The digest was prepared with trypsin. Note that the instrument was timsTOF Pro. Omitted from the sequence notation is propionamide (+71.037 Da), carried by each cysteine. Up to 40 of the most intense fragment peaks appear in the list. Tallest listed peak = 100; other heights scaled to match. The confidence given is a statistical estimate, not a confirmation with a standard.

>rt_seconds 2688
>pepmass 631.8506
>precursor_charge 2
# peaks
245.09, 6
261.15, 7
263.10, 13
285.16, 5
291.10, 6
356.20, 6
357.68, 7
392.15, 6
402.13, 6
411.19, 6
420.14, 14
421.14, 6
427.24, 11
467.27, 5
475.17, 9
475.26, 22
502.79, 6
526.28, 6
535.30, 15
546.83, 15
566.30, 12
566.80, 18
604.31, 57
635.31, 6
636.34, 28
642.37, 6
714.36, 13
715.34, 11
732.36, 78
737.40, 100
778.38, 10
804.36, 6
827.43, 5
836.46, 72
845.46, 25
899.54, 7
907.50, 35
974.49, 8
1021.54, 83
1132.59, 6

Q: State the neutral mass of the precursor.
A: 1261.687 Da, obtained as 2 × (m/z − 1.00728).

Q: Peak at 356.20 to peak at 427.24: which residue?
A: Difference 71.04, in line with alanine (A) (residue mass 71.04).

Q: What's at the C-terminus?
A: The residue is arginine (R).

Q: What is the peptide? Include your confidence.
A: LQNAVTTFVNR
Estimated confidence: 0.99

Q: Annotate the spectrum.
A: internal-NAV 285.16; b3 356.20; b4 427.24; y4 535.30; y10-H2O++ 566.30; y5 636.34; y6 737.40; y7 836.46; y8 907.50; y9 1021.54; y10-NH3 1132.59

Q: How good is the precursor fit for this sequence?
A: That is an error of +6.9 ppm, since the calculated m/z is 631.8462.

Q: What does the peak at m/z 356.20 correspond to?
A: m/z 356.20 represents b3, namely the first 3 residues (LQN), charge 1+.

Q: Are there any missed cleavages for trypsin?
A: Missed cleavages: none.